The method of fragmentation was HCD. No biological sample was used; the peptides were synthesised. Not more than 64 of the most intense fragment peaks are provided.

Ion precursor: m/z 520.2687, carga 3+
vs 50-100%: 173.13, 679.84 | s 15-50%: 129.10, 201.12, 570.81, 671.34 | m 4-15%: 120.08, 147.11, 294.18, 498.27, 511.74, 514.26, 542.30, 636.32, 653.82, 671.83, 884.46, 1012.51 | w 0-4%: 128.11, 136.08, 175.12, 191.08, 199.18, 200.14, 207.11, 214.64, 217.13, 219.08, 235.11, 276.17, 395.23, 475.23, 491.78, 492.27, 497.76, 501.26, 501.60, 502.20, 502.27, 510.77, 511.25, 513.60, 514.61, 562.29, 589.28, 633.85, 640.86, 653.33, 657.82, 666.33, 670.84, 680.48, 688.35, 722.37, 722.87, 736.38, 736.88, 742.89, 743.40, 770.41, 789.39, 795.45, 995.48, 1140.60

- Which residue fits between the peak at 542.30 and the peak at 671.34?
  Peak-to-peak difference 129.04; matches glutamate (E), residue mass 129.04.

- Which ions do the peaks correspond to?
  679.84 (y11++), 173.13 (a2+), 671.34 (y5+), 201.12 (b2+), 129.10 (y1-H2O+), 570.81 (y9++), 1012.51 (y8+), 542.30 (y4+), 120.08 (imm. F), 884.46 (y7+), 147.11 (y1+), 514.26 (prec-H2O+++), 294.18 (y2+), 636.32 (y10++), 995.48 (y8-NH3+), 395.23 (y3+), 789.39 (b7+), 191.08 (int(SM-CO)), 475.23 (int(SMKQ)), 670.84 (y11-H2O++), 1140.60 (y9+), 562.29 (y9-NH3++), 653.33 (y5-H2O+), 736.88 (y12++ iso1), 219.08 (int(SM)), 770.41 (y6+), 276.17 (y2-H2O+), 497.76 (y8-H2O++), 736.38 (y12++)

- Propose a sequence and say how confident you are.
    SISMKQNVEFTFK - 99%